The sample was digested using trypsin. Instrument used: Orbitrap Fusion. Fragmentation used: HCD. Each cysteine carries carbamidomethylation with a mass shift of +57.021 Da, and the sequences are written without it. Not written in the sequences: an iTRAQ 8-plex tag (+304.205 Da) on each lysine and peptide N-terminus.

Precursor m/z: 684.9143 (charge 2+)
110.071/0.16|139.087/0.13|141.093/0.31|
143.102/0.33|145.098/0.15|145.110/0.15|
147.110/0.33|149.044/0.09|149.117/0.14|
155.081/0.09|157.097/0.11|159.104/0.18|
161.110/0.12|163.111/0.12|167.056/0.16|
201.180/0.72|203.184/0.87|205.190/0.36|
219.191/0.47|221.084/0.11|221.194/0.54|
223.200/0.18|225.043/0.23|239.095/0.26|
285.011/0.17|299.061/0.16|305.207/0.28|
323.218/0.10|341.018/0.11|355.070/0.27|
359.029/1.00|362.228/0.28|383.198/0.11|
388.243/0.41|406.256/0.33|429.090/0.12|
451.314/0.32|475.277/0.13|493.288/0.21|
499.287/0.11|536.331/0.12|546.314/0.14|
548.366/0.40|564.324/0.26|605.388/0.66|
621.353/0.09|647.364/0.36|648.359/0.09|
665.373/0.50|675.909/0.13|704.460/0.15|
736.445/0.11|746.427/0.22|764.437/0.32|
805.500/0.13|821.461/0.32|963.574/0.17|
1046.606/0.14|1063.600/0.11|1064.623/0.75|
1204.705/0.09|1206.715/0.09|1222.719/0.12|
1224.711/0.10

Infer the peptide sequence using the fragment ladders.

A precursor at m/z 684.9143 with charge 2+ means a neutral mass of 1367.814 Da.

Beginning at water plus a proton (19.018), read the y ions from the C-terminus:
y1 451.314: +432.296 = K(+304.21)
y2 548.366: +97.052 = P
y3 605.388: +57.022 = G
y4 704.460: +99.072 = V
y5 805.500: +101.040 = T
y7 963.574: +158.074 = a gap, perhaps A + S, or G + T
Taking the last y ion from MH+ leaves 405.25 = T with the terminal +304.21

In the b series, reading runs from the N-terminus and begins at a proton (1.007):
b1 406.256: +405.249 = T with the terminal +304.21
b2 493.288: +87.032 = S
b3 564.324: +71.036 = A
b4 665.373: +101.049 = T
b5 764.437: +99.064 = V
b6 821.461: +57.024 = G
From the final b ion to the full peptide (MH+, water subtracted): 529.35 = a gap, perhaps K(+304.21) + P

Peptide: TSATVGPK | calculated mass: 1367.823 Da.

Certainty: firm
Identified fragments: 451.314 (y1+ +K), 548.366 (y2+ +P), 605.388 (y3+ +G), 704.460 (y4+ +V), 805.500 (y5+ +T), 963.574 (y7+ +SA), 406.256 (b1+ +T), 493.288 (b2+ +S), 564.324 (b3+ +A), 665.373 (b4+ +T), 764.437 (b5+ +V), 821.461 (b6+ +G), 475.277 (b2-H2O+), 546.314 (b3-H2O+), 647.364 (b4-H2O+), 746.427 (b5-H2O+), 536.331 (a3+), 736.445 (a5+), 675.909 (parent-H2O++), 305.207 (cleaved tag)